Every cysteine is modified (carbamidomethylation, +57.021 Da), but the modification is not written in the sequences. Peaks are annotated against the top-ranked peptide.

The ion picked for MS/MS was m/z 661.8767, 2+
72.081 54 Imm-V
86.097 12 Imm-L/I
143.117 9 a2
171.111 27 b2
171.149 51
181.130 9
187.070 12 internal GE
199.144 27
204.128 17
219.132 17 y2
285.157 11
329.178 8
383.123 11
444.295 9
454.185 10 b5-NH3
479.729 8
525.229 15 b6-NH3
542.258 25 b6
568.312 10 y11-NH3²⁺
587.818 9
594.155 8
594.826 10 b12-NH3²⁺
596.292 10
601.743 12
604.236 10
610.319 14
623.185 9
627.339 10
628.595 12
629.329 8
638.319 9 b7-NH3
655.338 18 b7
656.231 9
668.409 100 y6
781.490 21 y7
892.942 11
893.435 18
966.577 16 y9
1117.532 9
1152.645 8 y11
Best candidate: VAGENAIPRPVTV
Confidence: fairly confident
Modified residues: none
Calculated monoisotopic mass: 1321.7354 Da
Share of listed intensity explained: 55%
From protein: Extracellular solute-binding protein (rbsB-2, I3R826)
Location: 458-470

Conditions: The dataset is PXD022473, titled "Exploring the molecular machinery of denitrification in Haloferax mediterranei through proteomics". The biological source of the sample is Haloferax mediterranei ATCC 33500. Proteolysis: trypsin. The technique used to fragment the peptides was CID.